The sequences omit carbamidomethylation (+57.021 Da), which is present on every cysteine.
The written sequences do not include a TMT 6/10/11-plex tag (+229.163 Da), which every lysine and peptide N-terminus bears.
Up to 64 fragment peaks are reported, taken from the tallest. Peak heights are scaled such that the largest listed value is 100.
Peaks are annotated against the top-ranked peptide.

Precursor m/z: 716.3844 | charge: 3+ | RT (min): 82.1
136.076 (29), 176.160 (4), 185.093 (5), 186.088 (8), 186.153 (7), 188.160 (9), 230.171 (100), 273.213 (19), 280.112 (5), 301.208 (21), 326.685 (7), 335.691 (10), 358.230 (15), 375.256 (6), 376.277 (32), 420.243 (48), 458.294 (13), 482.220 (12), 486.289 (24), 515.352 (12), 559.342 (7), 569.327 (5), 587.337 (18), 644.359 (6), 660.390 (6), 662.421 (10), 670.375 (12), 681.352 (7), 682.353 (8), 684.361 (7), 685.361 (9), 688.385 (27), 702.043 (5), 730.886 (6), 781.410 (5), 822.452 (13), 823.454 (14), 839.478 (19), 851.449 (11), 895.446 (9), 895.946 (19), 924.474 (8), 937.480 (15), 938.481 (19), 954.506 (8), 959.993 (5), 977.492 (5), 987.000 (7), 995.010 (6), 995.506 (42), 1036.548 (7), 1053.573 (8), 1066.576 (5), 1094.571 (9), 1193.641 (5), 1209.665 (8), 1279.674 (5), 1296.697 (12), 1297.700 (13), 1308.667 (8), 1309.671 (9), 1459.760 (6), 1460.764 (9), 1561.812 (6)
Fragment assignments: 230.171 -> intact tag, 420.243 -> y4++, 995.506 -> b8, 376.277 -> y1, 136.076 -> Imm-Y, 688.385 -> b5, 486.289 -> b3, 301.208 -> b1, 839.478 -> y4, 938.481 -> b7, 273.213 -> a1, 587.337 -> b4, 937.480 -> y5-NH3, 358.230 -> b2, 823.454 -> a6, 458.294 -> a3, 822.452 -> y4-NH3, 1297.700 -> y9 iso1, 1296.697 -> y9, 515.352 -> y2-NH3, 670.375 -> b5-H2O, 851.449 -> b6, 662.421 -> y3-NH3, 1094.571 -> b9, 1460.764 -> y10 iso1, 1309.671 -> b11 iso1, 186.088 -> internal-GQ, 1308.667 -> b11, 1209.665 -> y8, 1053.573 -> y6, 954.506 -> y5, 1036.548 -> y6-NH3, 559.342 -> a4, 660.390 -> a5, 1459.760 -> y10, 977.492 -> b8-H2O, 569.327 -> b4-H2O, 1193.641 -> b10, 1066.576 -> a9, 1279.674 -> y9-NH3
Best candidate: AGQTTYSGVVDCFRK
Reliability: 99%
Next best: nothing close
PTMs: only the fixed ones; Chemical formula: C88[13C]8H153N23[15N]2O28S; Monoisotopic mass: 2146.1247 Da; Precursor mass error: +3.1 ppm; Bonds covered: 12 of 14; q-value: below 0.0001; Organism: Mus musculus; Measured neutral mass: 2146.131 Da; Order taken from the database: C12-R14

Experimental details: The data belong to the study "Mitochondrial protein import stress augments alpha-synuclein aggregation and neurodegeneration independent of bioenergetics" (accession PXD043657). This sample is of Mus musculus origin. Experimental condition: material: spinal cord, Triton X-100 insoluble fraction; extract: 0.5% Triton X-100 insoluble fraction. Digested with trypsin. MS/MS acquired on Orbitrap Fusion Lumos.